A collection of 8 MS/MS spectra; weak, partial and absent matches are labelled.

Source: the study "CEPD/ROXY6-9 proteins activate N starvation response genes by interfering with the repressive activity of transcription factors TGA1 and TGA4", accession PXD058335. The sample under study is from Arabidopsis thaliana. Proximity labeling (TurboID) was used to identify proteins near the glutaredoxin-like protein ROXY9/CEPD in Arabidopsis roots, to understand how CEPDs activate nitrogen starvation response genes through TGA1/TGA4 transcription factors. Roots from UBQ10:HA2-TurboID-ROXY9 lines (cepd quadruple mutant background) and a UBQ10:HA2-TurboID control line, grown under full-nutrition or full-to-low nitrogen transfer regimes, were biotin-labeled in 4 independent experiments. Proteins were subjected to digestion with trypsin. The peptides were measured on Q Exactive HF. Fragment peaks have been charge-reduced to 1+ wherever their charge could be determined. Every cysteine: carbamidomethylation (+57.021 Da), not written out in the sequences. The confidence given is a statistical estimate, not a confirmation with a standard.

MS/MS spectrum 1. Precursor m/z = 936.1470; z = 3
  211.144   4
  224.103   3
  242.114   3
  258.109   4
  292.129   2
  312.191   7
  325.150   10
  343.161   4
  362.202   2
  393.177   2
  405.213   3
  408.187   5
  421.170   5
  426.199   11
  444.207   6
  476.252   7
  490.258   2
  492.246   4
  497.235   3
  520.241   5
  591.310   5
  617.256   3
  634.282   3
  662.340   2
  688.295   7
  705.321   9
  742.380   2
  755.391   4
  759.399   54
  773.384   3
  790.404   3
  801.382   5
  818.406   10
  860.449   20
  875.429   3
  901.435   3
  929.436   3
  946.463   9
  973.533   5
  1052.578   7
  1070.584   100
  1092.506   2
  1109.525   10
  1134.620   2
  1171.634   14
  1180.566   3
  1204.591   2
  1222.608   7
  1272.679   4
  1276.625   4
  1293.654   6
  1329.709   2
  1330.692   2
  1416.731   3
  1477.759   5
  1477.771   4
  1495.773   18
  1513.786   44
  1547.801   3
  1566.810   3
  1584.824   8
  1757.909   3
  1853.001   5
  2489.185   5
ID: AGEYVNAIGAYLAPSGTTPLTPATQSQK
Confidence: firm, 99%
Theoretical neutral mass: 2805.4185 Da; Error: +0.2 ppm; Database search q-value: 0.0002
Explained peaks: {"211.144": "int. PL", "224.103": "int. PSG-H2O", "242.114": "int. PSG", "258.109": "b3", "292.129": "int. GAY", "312.191": "int. TPL", "343.161": "int. PSGT", "362.202": "y3", "393.177": "a4", "405.213": "int. IGAY", "421.170": "b4", "444.207": "int. PSGTT", "490.258": "y4", "492.246": "a5", "520.241": "b5", "591.310": "y5", "617.256": "b6-NH3", "634.282": "b6", "662.340": "y6", "688.295": "b7-NH3", "705.321": "b7", "742.380": "y7-NH3", "759.399": "y7", "801.382": "b8-NH3", "818.406": "b8", "860.449": "y8", "875.429": "b9", "929.436": "b10-NH3", "946.463": "b10", "973.533": "y9", "1052.578": "y10-H2O", "1070.584": "y10", "1092.506": "b11-NH3", "1109.525": "b11", "1171.634": "y11", "1204.591": "b12-H2O", "1222.608": "b12", "1272.679": "y12", "1276.625": "b13-NH3", "1293.654": "b13", "1329.709": "y13", "1330.692": "y26-H2O++", "1416.731": "y14", "1495.773": "y15-H2O", "1513.786": "y15", "1566.810": "y16-H2O", "1584.824": "y16"}

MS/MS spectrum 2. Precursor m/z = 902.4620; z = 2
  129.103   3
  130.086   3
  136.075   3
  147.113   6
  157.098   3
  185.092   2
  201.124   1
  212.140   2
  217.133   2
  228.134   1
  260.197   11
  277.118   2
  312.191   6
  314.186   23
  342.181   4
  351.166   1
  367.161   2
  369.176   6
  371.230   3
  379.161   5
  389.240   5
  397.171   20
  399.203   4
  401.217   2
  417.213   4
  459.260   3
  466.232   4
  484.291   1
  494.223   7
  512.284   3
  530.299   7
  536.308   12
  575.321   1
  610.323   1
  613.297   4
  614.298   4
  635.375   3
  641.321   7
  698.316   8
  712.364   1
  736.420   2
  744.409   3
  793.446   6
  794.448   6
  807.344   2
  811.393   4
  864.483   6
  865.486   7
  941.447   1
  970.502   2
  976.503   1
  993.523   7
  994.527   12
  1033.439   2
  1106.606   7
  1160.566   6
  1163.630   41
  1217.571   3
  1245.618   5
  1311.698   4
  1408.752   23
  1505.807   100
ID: (-17.03)-QTSPPFGLEAGTVFELK
Confidence: firm, 99%
Theoretical neutral mass: 1802.9091 Da; Error: +0.2 ppm; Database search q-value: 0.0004
Explained peaks: {"129.103": "y1-H2O", "130.086": "y1-NH3", "147.113": "y1", "185.092": "a2", "260.197": "y2", "342.181": "int. PPF", "369.176": "a4", "371.230": "y3-H2O", "379.161": "b4-H2O", "389.240": "y3", "397.171": "b4", "399.203": "int. PPFG", "466.232": "a5", "494.223": "b5", "512.284": "int. PPFGL", "536.308": "y4", "635.375": "y5", "698.316": "b7", "736.420": "y6", "793.446": "y7", "794.448": "y7 13C", "811.393": "b8", "864.483": "y8", "976.503": "y9-NH3", "993.523": "y9", "1106.606": "y10", "1163.630": "y11"}

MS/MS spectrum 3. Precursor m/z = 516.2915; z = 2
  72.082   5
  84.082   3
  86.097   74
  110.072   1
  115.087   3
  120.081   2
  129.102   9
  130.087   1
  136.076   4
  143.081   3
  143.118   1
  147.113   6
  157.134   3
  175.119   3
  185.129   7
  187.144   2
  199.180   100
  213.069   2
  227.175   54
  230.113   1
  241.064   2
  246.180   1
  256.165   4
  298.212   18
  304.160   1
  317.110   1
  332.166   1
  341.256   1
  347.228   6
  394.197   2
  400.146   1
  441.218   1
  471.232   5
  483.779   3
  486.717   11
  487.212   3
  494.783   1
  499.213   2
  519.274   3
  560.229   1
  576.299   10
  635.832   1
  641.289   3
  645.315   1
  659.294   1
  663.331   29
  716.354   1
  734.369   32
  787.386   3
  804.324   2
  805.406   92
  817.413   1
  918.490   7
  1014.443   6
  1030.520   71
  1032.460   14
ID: LLAASGGDTVK
Confidence: firm, 99%
Theoretical neutral mass: 1030.5659 Da; Error: +2.5 ppm; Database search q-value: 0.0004
Explained peaks: {"72.082": "imm. V", "84.082": "imm. K-NH3", "86.097": "imm. L/I", "115.087": "int. AA-CO", "129.102": "y1-H2O", "130.087": "y1-NH3", "143.081": "int. AA", "147.113": "y1", "157.134": "int. LA-CO", "185.129": "int. LA", "199.180": "a2", "227.175": "b2", "230.113": "int. AAS", "246.180": "y2", "256.165": "int. LAA", "298.212": "b3", "317.110": "int. SGGD", "332.166": "y7++", "347.228": "y3", "394.197": "y9-H2O++", "519.274": "y5", "576.299": "y6", "645.315": "y7-H2O", "663.331": "y7", "716.354": "y8-H2O", "734.369": "y8", "805.406": "y9", "918.490": "y10"}

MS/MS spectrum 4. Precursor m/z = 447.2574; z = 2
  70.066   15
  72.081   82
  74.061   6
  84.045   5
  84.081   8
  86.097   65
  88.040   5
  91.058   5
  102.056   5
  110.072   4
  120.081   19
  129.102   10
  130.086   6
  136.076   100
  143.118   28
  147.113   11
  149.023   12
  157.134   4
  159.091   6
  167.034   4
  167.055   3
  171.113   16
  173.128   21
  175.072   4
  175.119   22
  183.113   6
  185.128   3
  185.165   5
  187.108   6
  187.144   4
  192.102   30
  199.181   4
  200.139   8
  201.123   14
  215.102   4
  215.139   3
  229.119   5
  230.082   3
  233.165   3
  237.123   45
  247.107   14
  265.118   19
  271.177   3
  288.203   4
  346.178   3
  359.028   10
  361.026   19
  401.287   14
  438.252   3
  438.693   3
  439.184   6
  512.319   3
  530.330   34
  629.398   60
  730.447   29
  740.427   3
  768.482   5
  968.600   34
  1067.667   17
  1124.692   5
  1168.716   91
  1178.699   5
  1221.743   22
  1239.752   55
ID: YTVELLR
Confidence: firm, 99%
Theoretical neutral mass: 892.5018 Da; Error: -1.8 ppm; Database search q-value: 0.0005
Explained peaks: {"72.081": "imm. V", "74.061": "imm. T", "84.045": "imm. E-H2O", "86.097": "imm. L/I", "102.056": "imm. E", "136.076": "imm. Y", "173.128": "int. TV-CO", "175.119": "y1", "183.113": "int. TV-H2O", "201.123": "int. TV", "229.119": "int. VE", "237.123": "a2", "247.107": "b2-H2O", "265.118": "b2", "271.177": "y2-NH3", "288.203": "y2", "346.178": "b3-H2O", "401.287": "y3", "438.252": "p-H2O++", "512.319": "y4-H2O", "530.330": "y4", "629.398": "y5", "730.447": "y6"}

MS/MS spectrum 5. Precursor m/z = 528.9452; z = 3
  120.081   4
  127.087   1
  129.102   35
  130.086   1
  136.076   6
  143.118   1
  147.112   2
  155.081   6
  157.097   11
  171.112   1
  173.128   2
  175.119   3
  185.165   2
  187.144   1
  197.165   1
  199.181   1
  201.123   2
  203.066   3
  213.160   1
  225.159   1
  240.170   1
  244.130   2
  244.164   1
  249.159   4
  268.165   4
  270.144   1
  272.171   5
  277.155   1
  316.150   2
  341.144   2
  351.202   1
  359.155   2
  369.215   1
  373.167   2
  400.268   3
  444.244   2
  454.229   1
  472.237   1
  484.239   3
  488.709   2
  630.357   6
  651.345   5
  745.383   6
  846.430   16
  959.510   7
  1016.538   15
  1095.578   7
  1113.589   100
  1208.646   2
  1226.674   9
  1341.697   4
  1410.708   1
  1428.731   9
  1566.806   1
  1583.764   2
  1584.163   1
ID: GVSDLPGLTDTEKPR
Confidence: firm, 99%
Theoretical neutral mass: 1583.8155 Da; Error: -1.1 ppm; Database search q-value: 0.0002; Taxon: Arabidopsis thaliana
Explained peaks: {"127.087": "int. PG-CO", "129.102": "a2", "143.118": "int. GL-CO", "155.081": "int. PG", "157.097": "b2", "171.112": "int. GL", "175.119": "y1", "203.066": "int. SD", "244.130": "b3", "268.165": "int. LPG", "272.171": "y2", "316.150": "int. SDL", "341.144": "b4-H2O", "359.155": "b4", "369.215": "int. PGLT", "400.268": "y3", "444.244": "a5", "454.229": "b5-H2O", "472.237": "b5", "484.239": "int. PGLTD", "630.357": "y5", "745.383": "y6", "846.430": "y7", "959.510": "y8", "1016.538": "y9", "1095.578": "y10-H2O", "1113.589": "y10", "1226.674": "y11", "1341.697": "y12", "1410.708": "b14", "1428.731": "y13"}

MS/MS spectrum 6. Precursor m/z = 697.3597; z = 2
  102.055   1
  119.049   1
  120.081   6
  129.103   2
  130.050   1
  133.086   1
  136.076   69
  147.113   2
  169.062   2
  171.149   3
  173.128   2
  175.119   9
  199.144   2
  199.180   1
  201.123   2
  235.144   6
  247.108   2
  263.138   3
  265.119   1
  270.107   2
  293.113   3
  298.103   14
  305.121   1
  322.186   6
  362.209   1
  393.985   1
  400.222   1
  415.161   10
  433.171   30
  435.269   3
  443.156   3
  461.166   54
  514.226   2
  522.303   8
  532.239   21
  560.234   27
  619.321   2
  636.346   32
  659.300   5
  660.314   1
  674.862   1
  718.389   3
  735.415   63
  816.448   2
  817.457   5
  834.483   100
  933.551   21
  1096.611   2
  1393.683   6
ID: (-17.03)-QGEYVVVNSLFR
Confidence: firm, 99%
Theoretical neutral mass: 1392.7038 Da; Error: +0.8 ppm; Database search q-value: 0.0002; Taxon: Arabidopsis thaliana
Explained peaks: {"102.055": "imm. E", "120.081": "imm. F", "136.076": "imm. Y", "169.062": "b2", "171.149": "int. VV-CO", "173.128": "int. SL-CO", "175.119": "y1", "199.144": "int. VV", "201.123": "int. SL", "235.144": "int. YV-CO", "263.138": "int. YV", "265.119": "int. EY-CO", "270.107": "a3", "293.113": "int. EY", "298.103": "b3", "322.186": "y2", "362.209": "int. YVV", "400.222": "int. VVNS", "433.171": "a4", "435.269": "y3", "443.156": "b4-H2O", "461.166": "b4", "522.303": "y4", "532.239": "a5", "560.234": "b5", "619.321": "y5-NH3", "636.346": "y5", "659.300": "b6", "718.389": "y6-NH3", "735.415": "y6", "817.457": "y7-NH3", "834.483": "y7", "933.551": "y8", "1096.611": "y9"}

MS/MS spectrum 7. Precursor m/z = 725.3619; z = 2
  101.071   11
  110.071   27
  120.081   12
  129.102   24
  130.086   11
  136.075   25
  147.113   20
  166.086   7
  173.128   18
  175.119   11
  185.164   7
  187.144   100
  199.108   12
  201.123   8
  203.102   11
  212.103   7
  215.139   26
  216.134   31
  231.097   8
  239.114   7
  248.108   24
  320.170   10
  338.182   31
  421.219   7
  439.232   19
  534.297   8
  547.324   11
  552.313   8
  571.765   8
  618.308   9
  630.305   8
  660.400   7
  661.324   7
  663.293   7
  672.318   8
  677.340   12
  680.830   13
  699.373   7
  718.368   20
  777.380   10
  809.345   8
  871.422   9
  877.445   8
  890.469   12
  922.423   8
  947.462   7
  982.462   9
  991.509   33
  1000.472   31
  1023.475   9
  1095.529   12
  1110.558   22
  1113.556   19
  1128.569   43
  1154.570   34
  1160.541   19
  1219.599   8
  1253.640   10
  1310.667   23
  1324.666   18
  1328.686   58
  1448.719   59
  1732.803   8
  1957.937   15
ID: TEGNDCLITISAR
Confidence: fair, 75%
Could also be: IASQCLDDRPFK, speculative, 10%
Explained peaks under the best match: {"175.119": "y1", "203.102": "a2", "231.097": "b2", "547.324": "y5", "660.400": "y6", "1219.599": "y11"}

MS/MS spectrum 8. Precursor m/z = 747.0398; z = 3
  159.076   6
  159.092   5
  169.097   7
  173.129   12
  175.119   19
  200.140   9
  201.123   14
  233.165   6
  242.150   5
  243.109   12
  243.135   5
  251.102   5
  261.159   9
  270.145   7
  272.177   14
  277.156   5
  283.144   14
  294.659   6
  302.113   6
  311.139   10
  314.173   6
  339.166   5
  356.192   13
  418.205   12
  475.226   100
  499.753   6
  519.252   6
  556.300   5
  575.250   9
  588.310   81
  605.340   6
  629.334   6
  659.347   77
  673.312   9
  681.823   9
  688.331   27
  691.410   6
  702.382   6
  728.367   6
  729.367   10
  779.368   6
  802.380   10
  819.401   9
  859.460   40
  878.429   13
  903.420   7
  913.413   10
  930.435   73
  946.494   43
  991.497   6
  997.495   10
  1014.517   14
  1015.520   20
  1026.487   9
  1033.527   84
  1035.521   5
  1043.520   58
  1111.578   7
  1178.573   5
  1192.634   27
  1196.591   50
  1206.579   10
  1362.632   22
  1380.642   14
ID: AKEDMLNQLYSSISAIGNER
Confidence: firm, 99%
Theoretical neutral mass: 2238.0950 Da; Error: +1.1 ppm; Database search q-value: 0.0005
Explained peaks: {"159.076": "int. SA", "173.129": "int. SI-CO", "175.119": "y1", "200.140": "b2", "201.123": "int. SI", "242.150": "int. QL", "243.109": "int. NQ", "251.102": "int. YS", "277.156": "int. LY", "294.659": "y5++", "356.192": "int. LNQ", "418.205": "y3", "475.226": "y4", "519.252": "int. NQLY", "575.250": "b5", "588.310": "y5", "659.347": "y6", "681.823": "b12-H2O++", "688.331": "b6", "728.367": "y7-H2O", "802.380": "b7", "859.460": "y8", "913.413": "b8-NH3", "930.435": "b8", "946.494": "y9", "1015.520": "y10-H2O", "1026.487": "b9-NH3", "1033.527": "y10", "1043.520": "b9", "1178.573": "y11-H2O", "1196.591": "y11", "1206.579": "b10", "1362.632": "b12-H2O", "1380.642": "b12"}